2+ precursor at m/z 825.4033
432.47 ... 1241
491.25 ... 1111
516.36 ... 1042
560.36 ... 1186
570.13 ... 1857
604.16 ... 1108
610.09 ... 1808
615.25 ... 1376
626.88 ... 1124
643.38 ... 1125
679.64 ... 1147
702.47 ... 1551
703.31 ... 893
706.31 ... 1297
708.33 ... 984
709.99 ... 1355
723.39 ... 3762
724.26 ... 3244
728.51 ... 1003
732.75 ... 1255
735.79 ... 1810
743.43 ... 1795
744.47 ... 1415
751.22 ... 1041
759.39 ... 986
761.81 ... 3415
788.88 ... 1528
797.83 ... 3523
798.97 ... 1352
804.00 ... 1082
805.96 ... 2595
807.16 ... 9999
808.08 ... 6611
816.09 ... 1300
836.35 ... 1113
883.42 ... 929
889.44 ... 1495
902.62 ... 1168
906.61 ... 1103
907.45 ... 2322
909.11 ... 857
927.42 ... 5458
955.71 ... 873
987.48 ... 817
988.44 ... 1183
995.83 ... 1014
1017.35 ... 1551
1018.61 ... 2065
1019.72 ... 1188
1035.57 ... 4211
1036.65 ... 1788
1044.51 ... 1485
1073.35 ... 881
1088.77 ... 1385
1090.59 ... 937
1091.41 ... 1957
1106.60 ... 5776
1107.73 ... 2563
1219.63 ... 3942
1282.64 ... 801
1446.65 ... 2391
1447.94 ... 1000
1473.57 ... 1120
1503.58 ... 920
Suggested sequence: DEGEIAQALYQDLGK
Reliability: confident, 99%
Molecular formula: C71H112N18O27; Precursor mass error: -1.4 ppm; Source protein: Aldehyde dehydrogenase domain-containing protein (KP509_27G059200, A0A8T2RJD6); Taxon: Ceratopteris richardii
Fragment annotation: y5+ 560.36 | b6+ 615.25 | y6-NH3+ 706.31 | y6+ 723.39 | b7+ 743.43 | y7+ 836.35 | y8-H2O+ 889.44 | y8+ 907.45 | b9+ 927.42 | y9+ 1035.57 | y9+ isotope 1036.65 | b10+ 1090.59 | y10+ 1106.60 | y10+ isotope 1107.73 | y11+ 1219.63 | b13+ 1446.65 | b14+ 1503.58

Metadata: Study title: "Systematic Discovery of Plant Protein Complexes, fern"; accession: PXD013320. The biological material was derived from Ceratopteris richardii. Sample details: run type: fraction series; material: frond extract; extract: native extract, size exclusion chromatography. Cleaved with trypsin. Instrument | Orbitrap Fusion. Fragment masses are of low resolution, good to about 0.5 m/z.